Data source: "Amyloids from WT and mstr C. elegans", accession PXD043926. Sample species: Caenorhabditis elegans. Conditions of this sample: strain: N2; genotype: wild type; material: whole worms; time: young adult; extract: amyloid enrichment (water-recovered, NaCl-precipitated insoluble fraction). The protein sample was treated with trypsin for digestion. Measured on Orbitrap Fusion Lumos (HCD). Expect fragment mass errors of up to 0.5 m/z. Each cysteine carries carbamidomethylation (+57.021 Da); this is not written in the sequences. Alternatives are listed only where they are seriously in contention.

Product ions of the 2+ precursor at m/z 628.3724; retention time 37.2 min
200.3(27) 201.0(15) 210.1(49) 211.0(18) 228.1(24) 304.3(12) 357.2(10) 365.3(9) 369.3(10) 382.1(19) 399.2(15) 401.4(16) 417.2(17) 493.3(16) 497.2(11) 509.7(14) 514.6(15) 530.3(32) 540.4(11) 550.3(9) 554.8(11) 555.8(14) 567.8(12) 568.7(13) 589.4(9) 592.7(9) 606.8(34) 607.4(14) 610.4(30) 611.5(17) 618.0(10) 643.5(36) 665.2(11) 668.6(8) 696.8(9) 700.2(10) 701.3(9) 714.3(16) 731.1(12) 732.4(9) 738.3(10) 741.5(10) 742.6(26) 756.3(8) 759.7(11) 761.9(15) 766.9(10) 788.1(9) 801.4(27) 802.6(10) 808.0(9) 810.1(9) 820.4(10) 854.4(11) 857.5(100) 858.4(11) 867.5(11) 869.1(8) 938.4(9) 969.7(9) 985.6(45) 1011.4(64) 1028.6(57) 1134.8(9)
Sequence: NIK(carb)DVLLLER, probability 90%
Modifications: carbamylation on K3
Calculated mass: 1254.7296 Da
Matched intensity: 36%
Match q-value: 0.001
Protein: Dimethylglycine dehydrogenase, mitochondrial (CELE_Y37E3.17, A0A486WWC6)
Measured neutral mass: 1254.730 Da
Peak annotations: 210.1 b2-H2O, 228.1 b2, 304.3 y2, 382.1 b3-NH3, 399.2 b3, 417.2 y3, 497.2 b4-NH3, 530.3 y4, 643.5 y5, 742.6 y6, 857.5 y7, 858.4 y7 isotope, 1028.6 y8